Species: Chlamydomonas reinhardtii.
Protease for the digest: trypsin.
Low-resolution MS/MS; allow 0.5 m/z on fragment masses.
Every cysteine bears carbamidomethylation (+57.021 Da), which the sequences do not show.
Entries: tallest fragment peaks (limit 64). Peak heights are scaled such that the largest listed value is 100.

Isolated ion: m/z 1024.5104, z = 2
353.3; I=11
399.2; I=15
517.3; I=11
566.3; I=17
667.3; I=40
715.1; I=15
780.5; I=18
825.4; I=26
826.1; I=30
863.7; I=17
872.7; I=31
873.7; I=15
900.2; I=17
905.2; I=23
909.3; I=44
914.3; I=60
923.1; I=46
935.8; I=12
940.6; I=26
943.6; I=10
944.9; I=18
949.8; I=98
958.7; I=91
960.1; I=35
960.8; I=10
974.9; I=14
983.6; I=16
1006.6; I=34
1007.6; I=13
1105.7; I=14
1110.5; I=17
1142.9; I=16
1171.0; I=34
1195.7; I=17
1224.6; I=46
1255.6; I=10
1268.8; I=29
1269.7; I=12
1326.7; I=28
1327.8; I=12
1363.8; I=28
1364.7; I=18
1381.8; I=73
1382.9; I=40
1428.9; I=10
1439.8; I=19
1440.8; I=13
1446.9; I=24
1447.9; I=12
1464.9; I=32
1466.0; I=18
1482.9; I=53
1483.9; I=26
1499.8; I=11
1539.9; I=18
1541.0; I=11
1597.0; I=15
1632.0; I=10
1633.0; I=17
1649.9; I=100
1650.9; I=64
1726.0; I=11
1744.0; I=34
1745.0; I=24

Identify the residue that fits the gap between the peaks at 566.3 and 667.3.
Spacing 101.0 -> threonine (T), residue mass 101.0.

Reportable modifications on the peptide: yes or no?
No, nothing to report.

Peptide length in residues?
A total of 19 residues.

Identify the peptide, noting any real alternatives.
{"ELGVPIIMHDYLTGGFTAN": "confident, 99%"}

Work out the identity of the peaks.
m/z 399.2: b4
m/z 566.3: y6
m/z 667.3: y7
m/z 780.5: y8
m/z 872.7: b16++
m/z 923.1: b17++
m/z 943.6: y9
m/z 958.7: b18++
m/z 960.1: y18++
m/z 1105.7: b10
m/z 1195.7: y11
m/z 1268.8: b11
m/z 1269.7: b11 M+1
m/z 1326.7: y12
m/z 1327.8: y12 M+1
m/z 1363.8: b12-H2O
m/z 1364.7: b12-H2O M+1
m/z 1381.8: b12
m/z 1382.9: b12 M+1
m/z 1439.8: y13
m/z 1440.8: y13 M+1
m/z 1464.9: b13-H2O
m/z 1466.0: b13-H2O M+1
m/z 1482.9: b13
m/z 1483.9: b13 M+1
m/z 1539.9: b14
m/z 1541.0: b14 M+1
m/z 1597.0: b15
m/z 1632.0: y15-H2O
m/z 1633.0: y15-NH3
m/z 1649.9: y15
m/z 1650.9: y15 M+1
m/z 1726.0: b16-H2O
m/z 1744.0: b16
m/z 1745.0: b16 M+1